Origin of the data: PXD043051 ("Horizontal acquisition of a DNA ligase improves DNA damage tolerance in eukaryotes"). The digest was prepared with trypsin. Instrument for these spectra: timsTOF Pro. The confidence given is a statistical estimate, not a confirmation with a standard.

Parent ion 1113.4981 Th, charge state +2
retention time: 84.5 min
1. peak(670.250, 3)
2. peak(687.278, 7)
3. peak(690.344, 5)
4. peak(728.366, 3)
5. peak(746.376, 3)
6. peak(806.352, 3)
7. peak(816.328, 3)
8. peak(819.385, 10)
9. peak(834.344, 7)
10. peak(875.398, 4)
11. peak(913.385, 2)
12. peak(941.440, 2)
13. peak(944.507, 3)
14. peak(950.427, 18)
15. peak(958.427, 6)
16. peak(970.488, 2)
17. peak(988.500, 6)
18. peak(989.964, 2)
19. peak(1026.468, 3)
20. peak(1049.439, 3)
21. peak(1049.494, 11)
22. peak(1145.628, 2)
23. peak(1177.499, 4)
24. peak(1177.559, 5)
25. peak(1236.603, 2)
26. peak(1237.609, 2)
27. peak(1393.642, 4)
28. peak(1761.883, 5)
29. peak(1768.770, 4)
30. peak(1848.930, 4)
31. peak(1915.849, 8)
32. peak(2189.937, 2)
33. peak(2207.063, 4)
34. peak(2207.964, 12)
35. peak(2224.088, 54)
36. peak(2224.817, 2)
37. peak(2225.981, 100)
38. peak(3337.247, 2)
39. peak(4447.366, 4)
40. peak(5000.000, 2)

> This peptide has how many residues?
Peptide length = 18 residues.

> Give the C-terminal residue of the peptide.
Arginine, i.e. R.

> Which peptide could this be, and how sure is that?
{"YFFNDFSQQVMEDDTLAR": "firm"}

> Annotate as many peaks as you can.
670.250 b_5-NH3+; 687.278 b_5+; 690.344 y_6+; 806.352 a_6+; 816.328 b_6-H2O+; 819.385 y_7+; 834.344 b_6+; 950.427 y_8+; 958.427 y_16++; 1049.439 b_8+; 1049.494 y_9+; 1177.499 b_9+; 1177.559 y_10+; 1768.770 y_15+; 1915.849 y_16+; 2225.981 prec+